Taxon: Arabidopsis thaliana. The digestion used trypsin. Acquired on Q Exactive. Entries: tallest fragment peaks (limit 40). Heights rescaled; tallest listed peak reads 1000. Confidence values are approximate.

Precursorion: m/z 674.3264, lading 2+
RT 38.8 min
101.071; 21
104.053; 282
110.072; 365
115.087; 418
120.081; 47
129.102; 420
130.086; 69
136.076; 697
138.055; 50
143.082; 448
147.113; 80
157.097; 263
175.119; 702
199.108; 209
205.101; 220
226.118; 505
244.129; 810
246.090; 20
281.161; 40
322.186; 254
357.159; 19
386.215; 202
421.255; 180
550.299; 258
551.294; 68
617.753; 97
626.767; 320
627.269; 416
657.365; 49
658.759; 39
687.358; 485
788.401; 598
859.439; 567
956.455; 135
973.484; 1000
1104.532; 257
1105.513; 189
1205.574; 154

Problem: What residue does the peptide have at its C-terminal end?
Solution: Arginine, written R.

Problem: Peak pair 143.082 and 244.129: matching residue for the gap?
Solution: The residue matching the gap of 101.047 is threonine (T), residue mass 101.048.

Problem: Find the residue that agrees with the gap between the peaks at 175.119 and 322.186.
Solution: The separation is 147.067, consistent with phenylalanine (F) at residue mass 147.068.

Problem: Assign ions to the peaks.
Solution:
- y(8), 973.48
- b(3), 244.13
- y(1), 175.12
- y(6), 788.40
- y(7), 859.44
- b(3)-H2O, 226.12
- y(5), 687.36
- b(2), 143.08
- a(2), 115.09
- Imm-H, 110.07
- Imm-M, 104.05
- y(4), 550.30
- y(9), 1104.53
- y(2), 322.19
- y(3), 421.26
- y(10), 1205.57
- y(8)-NH3, 956.46
- Imm-F, 120.08
- internal-MN, 246.09
- b(4)-H2O, 357.16

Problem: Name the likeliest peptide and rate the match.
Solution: AATMNATHEVFR (prob. 99%)